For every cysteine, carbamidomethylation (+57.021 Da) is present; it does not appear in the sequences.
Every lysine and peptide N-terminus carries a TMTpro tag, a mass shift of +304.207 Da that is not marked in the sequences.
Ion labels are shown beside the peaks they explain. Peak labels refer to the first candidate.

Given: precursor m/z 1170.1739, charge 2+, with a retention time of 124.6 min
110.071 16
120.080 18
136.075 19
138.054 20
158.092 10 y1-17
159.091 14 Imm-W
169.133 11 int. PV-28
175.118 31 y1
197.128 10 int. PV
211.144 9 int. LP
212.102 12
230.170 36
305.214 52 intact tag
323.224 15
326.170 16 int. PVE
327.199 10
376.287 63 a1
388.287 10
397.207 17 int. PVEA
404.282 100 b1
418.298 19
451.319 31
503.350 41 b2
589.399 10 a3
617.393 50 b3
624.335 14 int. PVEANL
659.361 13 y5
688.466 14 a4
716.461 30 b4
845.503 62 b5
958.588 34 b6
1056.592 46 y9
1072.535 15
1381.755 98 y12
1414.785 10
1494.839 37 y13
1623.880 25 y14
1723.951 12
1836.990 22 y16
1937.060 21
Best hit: VVNVELPVEANLVWQLGR
Posterior probability: 99%
Close rivals: none found
Modifications: only the fixed ones | Elemental formula: C101[13C]7H176N26[15N]2O29 | Mass error: -0.0 ppm | Intensity explained: 76% | Backbone bonds with an ion: 9 of 17 | Protein match: Heat shock protein 105 kDa (Hsph1, Q61699) | Organism: Mus musculus | Neutral mass: 2338.333 Da | Stretches of unproven order: P7-E9, A10-V13, W14-G17

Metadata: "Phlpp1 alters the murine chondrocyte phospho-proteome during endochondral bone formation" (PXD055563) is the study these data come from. Sample organism: Mus musculus. Sample details: material: chondrocytes; extract: total protein (unenriched); fraction: 12. The protease used was trypsin. Mass spectrometer used: Orbitrap Fusion Lumos.